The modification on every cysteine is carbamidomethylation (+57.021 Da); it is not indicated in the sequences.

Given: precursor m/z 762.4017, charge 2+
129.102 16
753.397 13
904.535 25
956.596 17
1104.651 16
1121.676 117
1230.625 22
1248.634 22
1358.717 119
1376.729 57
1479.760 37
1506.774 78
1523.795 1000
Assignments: y9 at 1121.68; b10 at 1230.63; b11 at 1358.72; y7-NH3 at 904.54; y9-NH3 at 1104.65; p-H2O(2+) at 753.40; p at 1523.80
First choice: (ac)-MNDTVTIRTRKF - low / (ac)-MNDTVTLRTRKF - low
The I/L forms fit the peaks equally well.
Observed mass: 1522.789 Da

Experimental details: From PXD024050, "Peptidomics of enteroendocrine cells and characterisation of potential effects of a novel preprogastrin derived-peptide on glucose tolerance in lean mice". The sample was obtained from Mus musculus. No protease was added before measurement. The instrument in this experiment was Q Exactive.